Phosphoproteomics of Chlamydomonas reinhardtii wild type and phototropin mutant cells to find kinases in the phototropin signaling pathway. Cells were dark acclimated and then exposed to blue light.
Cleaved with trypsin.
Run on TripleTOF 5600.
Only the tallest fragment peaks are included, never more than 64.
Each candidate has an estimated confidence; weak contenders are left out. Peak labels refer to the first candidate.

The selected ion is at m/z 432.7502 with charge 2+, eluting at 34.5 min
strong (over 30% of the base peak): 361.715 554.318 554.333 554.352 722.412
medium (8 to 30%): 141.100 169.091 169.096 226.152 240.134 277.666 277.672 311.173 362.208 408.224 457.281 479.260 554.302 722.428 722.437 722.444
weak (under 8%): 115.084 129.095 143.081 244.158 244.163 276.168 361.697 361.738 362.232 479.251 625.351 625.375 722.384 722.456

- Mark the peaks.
  457.28 y5 | 554.33 y6 | 277.67 y6²⁺ | 625.38 y7 | 722.41 y8 | 361.72 y8²⁺ | 143.08 b2 | 240.13 b3 | 311.17 b4 | 408.22 b5 | 479.26 b6 | 169.10 int AP

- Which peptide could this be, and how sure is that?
  AAPAPAPAAK (prob. 0.85); else AAPPAPAAAK (prob. 0.05)

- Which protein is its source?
  Uncharacterized protein (CHLRE_01g022850v5, A0A2K3E664), residues 886 to 895; number of other genes with the same peptide: 5.

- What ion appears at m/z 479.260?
  Assignment for m/z 479.260: b6, i.e. the first 6 residues (AAPAPA), charge 1+.

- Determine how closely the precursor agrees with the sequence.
  The m/z calculates to 432.7505, so the error is -0.8 ppm.

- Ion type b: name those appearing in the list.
  b2, b3, b4, b5 and b6.